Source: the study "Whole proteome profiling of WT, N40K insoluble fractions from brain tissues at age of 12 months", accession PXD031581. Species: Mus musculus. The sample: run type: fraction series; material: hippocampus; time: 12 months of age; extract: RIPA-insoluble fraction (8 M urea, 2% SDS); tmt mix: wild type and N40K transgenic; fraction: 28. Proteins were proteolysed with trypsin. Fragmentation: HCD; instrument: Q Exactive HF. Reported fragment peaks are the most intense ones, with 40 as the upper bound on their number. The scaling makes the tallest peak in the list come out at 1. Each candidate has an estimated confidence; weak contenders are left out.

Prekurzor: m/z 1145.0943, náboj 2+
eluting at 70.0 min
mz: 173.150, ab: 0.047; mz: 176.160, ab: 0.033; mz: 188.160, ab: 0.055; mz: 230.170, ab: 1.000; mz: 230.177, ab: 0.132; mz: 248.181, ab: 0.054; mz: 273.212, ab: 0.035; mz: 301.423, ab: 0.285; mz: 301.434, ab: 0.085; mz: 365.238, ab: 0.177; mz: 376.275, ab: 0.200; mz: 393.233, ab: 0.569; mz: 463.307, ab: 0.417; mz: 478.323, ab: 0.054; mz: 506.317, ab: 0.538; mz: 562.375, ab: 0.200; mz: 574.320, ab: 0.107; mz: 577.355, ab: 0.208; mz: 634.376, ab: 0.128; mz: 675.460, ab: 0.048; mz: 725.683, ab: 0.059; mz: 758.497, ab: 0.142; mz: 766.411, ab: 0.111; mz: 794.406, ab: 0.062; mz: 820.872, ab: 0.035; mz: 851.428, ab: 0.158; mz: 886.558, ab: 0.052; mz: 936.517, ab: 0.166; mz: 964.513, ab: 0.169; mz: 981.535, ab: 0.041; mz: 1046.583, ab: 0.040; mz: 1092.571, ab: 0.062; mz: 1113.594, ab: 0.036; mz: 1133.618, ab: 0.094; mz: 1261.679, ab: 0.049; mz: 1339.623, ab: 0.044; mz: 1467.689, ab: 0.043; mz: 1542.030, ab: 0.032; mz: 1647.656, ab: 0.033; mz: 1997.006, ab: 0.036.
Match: [+229.1629]-YLAGC[+57.0215]GLQSC[+57.0215]QM[+15.9949]LVSK[+229.1629]
Conf.: confident, 99%
Chemical formula: C92[13C]8H167N23[15N]2O29S3
Explained intensity: 81%
Cleavages seen: 14 of 15
Protein match: Ryanodine receptor 2 (Ryr2, E9Q401)
Residues: 2267-2282
Observed mass: 2288.174 Da
Order taken from the database: S9-C10
Peak labels: 230.17 (cleaved tag), 393.23 (b1), 506.32 (b2), 463.31 (y2), 577.36 (b3), 562.38 (y3), 376.28 (y1), 365.24 (a1), 964.51 (b7), 936.52 (a7), 851.43 (b6), 758.50 (y5-CH4SO), 634.38 (b4), 766.41 (a5), 1133.62 (y8-CH4SO), 1092.57 (b8), 794.41 (b5), 478.32 (a2), 886.56 (y6-CH4SO), 1261.68 (y9-CH4SO), 675.46 (y4), 1339.62 (b10), 1467.69 (b11), 1046.58 (y7-CH4SO)